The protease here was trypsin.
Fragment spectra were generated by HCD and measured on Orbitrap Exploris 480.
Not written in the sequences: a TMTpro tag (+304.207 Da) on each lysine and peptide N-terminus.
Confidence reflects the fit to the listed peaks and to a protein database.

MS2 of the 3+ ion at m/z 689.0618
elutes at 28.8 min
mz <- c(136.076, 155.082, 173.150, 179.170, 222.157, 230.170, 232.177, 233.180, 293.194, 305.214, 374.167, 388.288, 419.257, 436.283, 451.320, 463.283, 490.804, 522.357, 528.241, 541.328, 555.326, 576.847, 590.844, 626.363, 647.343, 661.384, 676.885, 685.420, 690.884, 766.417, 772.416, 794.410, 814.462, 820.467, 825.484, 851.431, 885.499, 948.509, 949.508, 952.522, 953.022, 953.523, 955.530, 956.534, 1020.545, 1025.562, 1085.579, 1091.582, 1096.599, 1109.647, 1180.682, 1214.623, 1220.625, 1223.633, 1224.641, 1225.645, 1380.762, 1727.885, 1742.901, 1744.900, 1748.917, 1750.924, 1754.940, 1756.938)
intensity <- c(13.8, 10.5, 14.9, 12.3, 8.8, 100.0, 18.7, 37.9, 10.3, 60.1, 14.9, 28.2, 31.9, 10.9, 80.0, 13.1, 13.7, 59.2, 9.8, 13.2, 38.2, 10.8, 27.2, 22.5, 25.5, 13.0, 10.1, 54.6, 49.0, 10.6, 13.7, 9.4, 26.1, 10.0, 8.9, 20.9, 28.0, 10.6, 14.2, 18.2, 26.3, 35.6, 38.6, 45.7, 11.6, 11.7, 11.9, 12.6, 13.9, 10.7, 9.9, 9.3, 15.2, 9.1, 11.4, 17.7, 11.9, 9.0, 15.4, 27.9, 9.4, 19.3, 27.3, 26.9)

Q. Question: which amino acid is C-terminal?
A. It is lysine (K).

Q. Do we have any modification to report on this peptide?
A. No, none.

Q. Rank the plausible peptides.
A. NKEEAAEYAK [99%]

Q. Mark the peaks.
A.
- imm. Y, 136.076
- intact tag, 305.214
- b1, 419.257
- y1, 451.320
- b3++, 490.804
- y2, 522.357
- b4++, 555.326
- b5++, 590.844
- b6++, 626.363
- y3, 685.420
- b7++, 690.884
- b8++, 772.416
- y4, 814.462
- y5, 885.499
- y6, 956.534
- y7, 1085.579
- b4, 1109.647
- b5, 1180.682
- y8, 1214.623
- b7, 1380.762

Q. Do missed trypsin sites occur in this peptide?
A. 1 missed: after K2.

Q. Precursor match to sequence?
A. The expected m/z is 689.0630, making the error -1.8 ppm.

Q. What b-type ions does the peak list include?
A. b1, b3, b4, b5, b6, b7 and b8.

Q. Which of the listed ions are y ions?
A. y1, y2, y3, y4, y5, y6, y7 and y8.